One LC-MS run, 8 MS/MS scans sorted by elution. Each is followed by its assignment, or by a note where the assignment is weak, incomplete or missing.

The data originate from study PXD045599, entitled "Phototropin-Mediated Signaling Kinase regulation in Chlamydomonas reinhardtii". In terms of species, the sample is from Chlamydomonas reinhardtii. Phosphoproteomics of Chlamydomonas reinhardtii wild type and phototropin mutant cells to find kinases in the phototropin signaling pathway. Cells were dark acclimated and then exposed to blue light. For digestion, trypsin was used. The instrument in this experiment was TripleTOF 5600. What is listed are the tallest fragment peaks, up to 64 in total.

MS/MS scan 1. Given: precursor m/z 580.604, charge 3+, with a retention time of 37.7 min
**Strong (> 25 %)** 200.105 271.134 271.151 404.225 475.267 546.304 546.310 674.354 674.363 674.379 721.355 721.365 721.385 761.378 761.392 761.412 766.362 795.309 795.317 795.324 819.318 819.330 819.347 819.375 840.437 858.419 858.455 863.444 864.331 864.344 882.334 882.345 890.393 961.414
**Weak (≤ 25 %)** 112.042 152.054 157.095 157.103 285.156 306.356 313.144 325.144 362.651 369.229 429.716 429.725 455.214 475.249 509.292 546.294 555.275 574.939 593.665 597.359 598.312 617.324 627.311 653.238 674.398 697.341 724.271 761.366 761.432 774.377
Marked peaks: 404.225 y4, 475.267 y5 +A, 546.304 y6 +A, 617.324 y7 +A, 674.354 y8 +G, 761.392 y9 +S, 858.455 y10 +P, 429.725 y10++, 271.151 b2 +RN, 653.238 b6, 724.271 b7 +A, 795.317 b8 +A, 882.345 b9 +S, 840.437 y10-H2O, 697.341 b8-H3PO4, 864.331 b9-H2O, 200.105 internal-GAA, 285.156 internal-AAAA
Peptide: RNS[+79.9663]GSAAASPSGAAAAASR
Assignment confidence: 0.60
Alternative assignments: RNSGS[+79.9663]AAASPSGAAAAASR (0.40)
The fragments leave the site open.
Protein match: U2A'/phosphoprotein 32 family A C-terminal domain-containing protein (CHLRE_09g389300v5, A0A2K3DDL5)

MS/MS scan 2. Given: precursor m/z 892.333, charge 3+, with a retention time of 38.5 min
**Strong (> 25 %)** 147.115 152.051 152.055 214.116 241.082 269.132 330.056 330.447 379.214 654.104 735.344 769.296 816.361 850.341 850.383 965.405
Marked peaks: 147.115 y1 +K, 735.344 y8, 850.383 y9 +D, 965.405 y10 +D, 214.116 b3 +AAA
Peptide: AAAM[+15.9949]NVKES[+79.9663]ES[+79.9663]EDGDDDGANGGMTK
Assignment confidence: 0.60
Alternative assignments: none

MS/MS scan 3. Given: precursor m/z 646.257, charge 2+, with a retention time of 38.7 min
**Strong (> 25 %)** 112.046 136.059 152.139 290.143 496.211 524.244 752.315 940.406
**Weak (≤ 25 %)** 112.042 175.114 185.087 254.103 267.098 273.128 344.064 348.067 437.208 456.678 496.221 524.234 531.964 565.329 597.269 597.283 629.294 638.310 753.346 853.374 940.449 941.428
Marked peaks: 290.143 y2 +DR, 437.208 y3 +F, 524.244 y4 +S, 853.374 y7 +TNN, 940.406 y8 +S
Peptide: S[+79.9663]PSSTNNSFDR
Assignment confidence: 0.55
Alternative assignments: SPS[+79.9663]STNNSFDR (0.45)
The fragments leave the site open.
Protein match: Uncharacterized protein (CHLRE_06g282900v5, A8J246)

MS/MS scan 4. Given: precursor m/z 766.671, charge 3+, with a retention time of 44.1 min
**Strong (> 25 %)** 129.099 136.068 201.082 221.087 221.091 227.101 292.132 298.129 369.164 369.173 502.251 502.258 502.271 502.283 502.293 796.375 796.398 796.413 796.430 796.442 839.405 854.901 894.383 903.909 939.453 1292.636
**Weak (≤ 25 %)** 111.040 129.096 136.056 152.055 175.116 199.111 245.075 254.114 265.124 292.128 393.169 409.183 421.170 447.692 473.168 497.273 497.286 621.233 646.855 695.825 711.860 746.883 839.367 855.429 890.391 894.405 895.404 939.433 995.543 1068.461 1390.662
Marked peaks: 175.116 y1 +R, 502.258 y4 +PTE, 894.383 y8, 447.692 y8++, 1390.662 y13, 695.825 y13++, 839.367 y16++ +SAE, 903.909 y17++ +E, 939.433 y18++ +A, 221.091 b2 +YG, 292.128 b3 +A, 421.170 b4 +E, 796.398 y8-H3PO4, 995.543 y10-H3PO4, 1292.636 y13-H3PO4, 746.883 y15-H3PO4++, 854.901 y17-H3PO4++, 497.273 internal-PEAAK
Peptide: YGAEAESAEPEAAKPGAS[+79.9663]PTER
Assignment confidence: 0.98
Alternative assignments: none
Calculated mass: 2296.9849 Da; Explained intensity: 30%; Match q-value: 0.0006; Protein match: Btz domain-containing protein (CHLRE_10g456700v5, A0A2K3DBK7); Residues the ladder does not order: Y1-G2, S7-E9, P10-K14, P15-S18, P19-E21

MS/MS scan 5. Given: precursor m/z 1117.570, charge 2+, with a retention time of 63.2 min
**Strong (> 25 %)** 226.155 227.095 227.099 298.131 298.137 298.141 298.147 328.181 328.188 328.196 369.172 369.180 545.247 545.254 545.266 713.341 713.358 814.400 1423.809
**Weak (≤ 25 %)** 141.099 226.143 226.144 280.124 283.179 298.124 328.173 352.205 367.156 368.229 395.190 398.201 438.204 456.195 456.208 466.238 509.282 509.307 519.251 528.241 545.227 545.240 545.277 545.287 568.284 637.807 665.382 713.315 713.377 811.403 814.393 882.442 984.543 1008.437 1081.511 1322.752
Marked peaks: 545.254 y6, 713.341 y8 +PA, 814.393 y9 +T, 328.188 b3 +LVD, 1322.752 b14-H3PO4
Peptide: LVDLPKSTATS[+79.9663]GVATPAPEAASA
Assignment confidence: 0.15
Alternative assignments: LVDLPKS[+79.9663]TATSGVATPAPEAASA (0.15); LVDLPKSTAT[+79.9663]SGVATPAPEAASA (0.15); LVDLPKST[+79.9663]ATSGVATPAPEAASA (0.10)
The fragments leave the site open.

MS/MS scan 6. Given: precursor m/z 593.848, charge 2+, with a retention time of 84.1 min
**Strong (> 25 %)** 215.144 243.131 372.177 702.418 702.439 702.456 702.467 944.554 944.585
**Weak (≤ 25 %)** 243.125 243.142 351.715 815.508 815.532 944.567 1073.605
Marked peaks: 702.439 y6, 351.715 y6++, 815.508 y7 +L, 944.554 y8 +E, 1073.605 y9 +E, 243.131 b2 +LE, 372.177 b3 +E
Peptide: LEELPAVLFR
Assignment confidence: 0.90
Alternative assignments: none
Calculated mass: 1185.6758 Da; Explained intensity: 49%; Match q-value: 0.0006; Protein match: Uncharacterized protein (CHLRE_12g530850v5, A0A2K3D4T2); Residues the ladder does not order: P5-R10

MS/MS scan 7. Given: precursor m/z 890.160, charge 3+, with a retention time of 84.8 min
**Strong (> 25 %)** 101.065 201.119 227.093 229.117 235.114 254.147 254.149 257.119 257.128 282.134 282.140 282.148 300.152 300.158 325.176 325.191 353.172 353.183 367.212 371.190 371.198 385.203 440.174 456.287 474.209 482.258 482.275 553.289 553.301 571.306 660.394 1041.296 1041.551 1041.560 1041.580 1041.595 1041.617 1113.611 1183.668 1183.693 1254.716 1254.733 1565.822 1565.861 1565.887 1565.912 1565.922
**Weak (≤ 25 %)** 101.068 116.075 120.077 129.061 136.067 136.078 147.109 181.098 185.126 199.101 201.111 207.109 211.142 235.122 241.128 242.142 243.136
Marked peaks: 1041.580 y9, 1565.861 y15, 229.117 b2 +EV, 300.158 b3 +A, 371.190 b4 +A, 571.306 b6 +LS, 282.148 b3-H2O, 353.183 b4-H2O, 553.301 b6-H2O, 136.078 Y immonium
Peptide: EVAALSLGAQYPTLAAAPHVIIDGYK
Assignment confidence: 0.90
Alternative assignments: none
Calculated mass: 2667.4272 Da; Explained intensity: 21%; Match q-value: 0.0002; Protein match: 60S acidic ribosomal protein P0 (CHLRE_12g520500v5, A8J5Z0); Residues the ladder does not order: E1-V2, L5-S6, L7-Y11, P12-A17, P18-K26

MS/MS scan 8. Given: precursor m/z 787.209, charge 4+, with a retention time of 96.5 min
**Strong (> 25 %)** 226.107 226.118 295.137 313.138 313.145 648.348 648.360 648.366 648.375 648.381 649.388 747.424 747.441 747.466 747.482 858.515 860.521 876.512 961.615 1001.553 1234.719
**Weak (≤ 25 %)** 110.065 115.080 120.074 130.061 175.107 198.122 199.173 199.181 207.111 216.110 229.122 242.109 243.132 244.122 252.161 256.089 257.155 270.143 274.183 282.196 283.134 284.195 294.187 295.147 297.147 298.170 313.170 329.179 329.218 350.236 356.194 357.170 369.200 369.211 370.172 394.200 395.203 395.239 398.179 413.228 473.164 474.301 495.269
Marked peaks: 274.183 y2 +VR, 474.301 y4 +TV, 648.366 y6 +SS, 747.441 y7 +V, 860.521 y8 +L, 1234.719 y12, 199.181 a2
Peptide: LLAGSTAYVPQSVTVLPTITTATLVSSTVVR
Assignment confidence: 0.60
Alternative assignments: none